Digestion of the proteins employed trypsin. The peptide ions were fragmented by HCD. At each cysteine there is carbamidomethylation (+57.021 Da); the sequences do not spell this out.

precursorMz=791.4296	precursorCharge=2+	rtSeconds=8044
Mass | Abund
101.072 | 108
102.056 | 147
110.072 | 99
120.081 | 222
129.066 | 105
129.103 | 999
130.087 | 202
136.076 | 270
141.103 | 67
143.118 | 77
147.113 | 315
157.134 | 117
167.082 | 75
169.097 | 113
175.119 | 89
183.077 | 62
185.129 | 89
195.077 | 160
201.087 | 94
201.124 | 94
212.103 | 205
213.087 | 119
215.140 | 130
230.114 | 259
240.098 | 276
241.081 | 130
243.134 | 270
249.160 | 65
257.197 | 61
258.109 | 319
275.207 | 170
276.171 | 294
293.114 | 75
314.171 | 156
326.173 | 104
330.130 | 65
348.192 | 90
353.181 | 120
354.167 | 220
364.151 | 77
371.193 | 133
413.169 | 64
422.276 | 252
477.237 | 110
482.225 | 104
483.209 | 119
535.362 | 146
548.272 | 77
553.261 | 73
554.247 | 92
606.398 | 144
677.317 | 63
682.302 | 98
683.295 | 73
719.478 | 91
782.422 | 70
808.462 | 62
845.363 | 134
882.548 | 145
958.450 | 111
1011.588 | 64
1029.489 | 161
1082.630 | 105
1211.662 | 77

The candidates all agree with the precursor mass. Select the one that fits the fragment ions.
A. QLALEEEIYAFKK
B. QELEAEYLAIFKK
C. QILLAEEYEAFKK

B fits best.

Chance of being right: 99%
Interpreted peaks: y1 (147.11), y2 (275.21), y3 (422.28), y4 (535.36), y5 (606.40), y6 (719.48), y7 (882.55), y8 (1011.59), y9 (1082.63), y10 (1211.66), b2 (258.11), b3 (371.19), y1-H2O (129.10), y1-NH3 (130.09), y2-H2O (257.20), b2-H2O (240.10), b2-NH3 (241.08), b3-H2O (353.18), b3-NH3 (354.17), b4-H2O (482.23), b4-NH3 (483.21), b5-H2O (553.26), b5-NH3 (554.25), b6-H2O (682.30), b6-NH3 (683.30), b7-H2O (845.36), b8-H2O (958.45), b9-H2O (1029.49), a1 (101.07), a2 (230.11), parent-H2O++ (782.42), internal-LA-CO (157.13), internal-EA-H2O (183.08), internal-LA (185.13), internal-EA (201.09), internal-EL-CO (215.14), internal-EL (243.13), internal-FK (276.17), internal-EY (293.11), internal-LEA (314.17), internal-EAE (330.13), internal-YLA (348.19), internal-AEY (364.15), internal-AEYL (477.24), imm E (102.06), imm F (120.08), imm Y (136.08)